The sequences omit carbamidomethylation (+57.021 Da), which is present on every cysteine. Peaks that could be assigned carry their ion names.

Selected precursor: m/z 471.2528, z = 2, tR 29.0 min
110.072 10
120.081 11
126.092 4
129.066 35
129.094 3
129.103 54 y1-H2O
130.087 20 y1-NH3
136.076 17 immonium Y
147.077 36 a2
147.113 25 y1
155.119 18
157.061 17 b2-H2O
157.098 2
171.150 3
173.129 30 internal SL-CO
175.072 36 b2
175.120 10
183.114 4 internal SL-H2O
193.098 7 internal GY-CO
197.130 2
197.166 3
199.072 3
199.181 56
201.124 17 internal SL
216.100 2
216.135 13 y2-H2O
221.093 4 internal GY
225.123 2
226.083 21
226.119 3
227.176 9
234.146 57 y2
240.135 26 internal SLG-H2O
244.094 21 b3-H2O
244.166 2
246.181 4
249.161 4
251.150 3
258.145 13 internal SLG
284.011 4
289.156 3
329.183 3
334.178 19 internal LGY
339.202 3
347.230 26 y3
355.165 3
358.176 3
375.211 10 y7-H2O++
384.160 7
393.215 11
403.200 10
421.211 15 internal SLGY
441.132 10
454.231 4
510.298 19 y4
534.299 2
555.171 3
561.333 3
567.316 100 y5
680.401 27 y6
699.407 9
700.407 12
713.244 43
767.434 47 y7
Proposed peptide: SSSLGYISK (high)
PTMs: none; Elemental formula: C41H68N10O15; Precursor error: +4.8 ppm; Explained intensity: 66%; Bonds covered: 7 of 8; Observed mass: 940.491 Da; Stretches of unproven order: none

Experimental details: Sampled organism(s): Homo sapiens. Protease used: trypsin. Fragmented using HCD.